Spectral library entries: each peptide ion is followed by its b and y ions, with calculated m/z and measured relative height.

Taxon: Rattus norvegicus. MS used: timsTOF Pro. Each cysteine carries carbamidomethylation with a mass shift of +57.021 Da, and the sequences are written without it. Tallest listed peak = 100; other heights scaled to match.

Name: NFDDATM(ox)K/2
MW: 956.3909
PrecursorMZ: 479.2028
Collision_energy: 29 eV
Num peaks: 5
395.196 66 y3
466.233 62 y4
581.260 76 y5
696.287 100 y6
843.355 93 y7

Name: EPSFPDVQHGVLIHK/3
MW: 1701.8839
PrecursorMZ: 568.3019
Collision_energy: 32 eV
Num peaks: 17
284.172 39 y2
397.256 12 y3
402.248 20 y7++
510.340 6 y4
519.238 26 b9++
573.325 18 y10++
597.283 22 b11++
609.408 23 y5
621.851 100 y11++
666.430 22 y6
695.385 36 y12++
738.902 26 y13++
772.351 17 b7
803.489 36 y7
931.547 14 y8
1030.616 11 y9
1145.643 14 y10

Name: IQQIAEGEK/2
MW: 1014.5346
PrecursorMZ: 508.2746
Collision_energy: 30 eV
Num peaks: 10
242.150 90 b2
276.155 32 y2
333.177 67 y3
370.208 52 b3
462.219 47 y4
483.293 41 b4
533.257 100 y5
646.341 75 y6
774.399 97 y7
902.458 24 y8

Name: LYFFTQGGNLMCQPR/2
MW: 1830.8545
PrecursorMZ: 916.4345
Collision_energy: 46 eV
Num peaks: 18
272.172 57 y2
400.230 61 y3
424.223 70 b3
560.261 90 y4
571.292 56 b4
672.339 79 b5
691.301 76 y5
800.398 48 b6
804.385 71 y6
857.419 74 b7
918.428 100 y7
975.450 21 y8
1032.471 38 y9
1141.568 33 b10
1160.530 69 y10
1261.578 75 y11
1408.646 30 y12
1555.714 92 y13

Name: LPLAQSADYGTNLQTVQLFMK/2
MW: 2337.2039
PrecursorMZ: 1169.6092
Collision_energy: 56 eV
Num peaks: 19
211.144 53 b2
395.265 44 b4
425.222 17 y3
523.324 56 b5
538.306 36 y4
610.356 36 b6
666.364 100 y5
681.393 28 b7
765.433 11 y6
796.420 52 b8
866.480 5 y7
959.483 27 b9
994.539 53 y8
1107.623 5 y9
1117.552 67 b11
1221.666 6 y10
1322.714 23 y11
1379.735 17 y12
1657.825 22 y14

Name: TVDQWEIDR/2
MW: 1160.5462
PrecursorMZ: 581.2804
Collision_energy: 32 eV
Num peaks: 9
316.150 57 b3
403.230 46 y3
444.209 58 b4
532.273 53 y4
630.288 28 b5
718.352 66 y5
759.331 41 b6
846.410 80 y6
961.437 100 y7

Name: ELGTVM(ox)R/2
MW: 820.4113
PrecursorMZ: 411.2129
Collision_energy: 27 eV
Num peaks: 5
322.154 100 y2
421.223 99 y3
522.270 68 y4
579.292 90 y5
692.376 86 y6

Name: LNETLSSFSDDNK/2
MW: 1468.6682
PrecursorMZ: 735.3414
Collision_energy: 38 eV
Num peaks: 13
261.156 93 y2
357.177 85 b3
458.225 100 b4
491.210 61 y4
578.242 97 y5
658.341 42 b6
725.310 88 y6
812.342 39 y7
899.374 81 y8
1012.458 47 y9
1113.506 73 y10
1242.548 64 y11
1356.591 86 y12

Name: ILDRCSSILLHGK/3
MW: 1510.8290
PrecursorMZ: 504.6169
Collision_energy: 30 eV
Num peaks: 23
204.134 11 y2
284.184 10 y5++
329.671 1 b5++
341.193 36 y3
342.202 8 b3
416.703 21 b7++
454.277 22 y4
473.245 16 b8++
567.361 43 y5
585.824 14 y10++
586.329 6 b10++
643.338 71 y11++
658.334 10 b5
680.445 23 y6
699.880 100 y12++
745.366 4 b6
767.477 13 y7
832.398 31 b7
854.509 6 y8
945.482 21 b8
1014.540 8 y9
1058.566 12 b9
1171.650 2 b10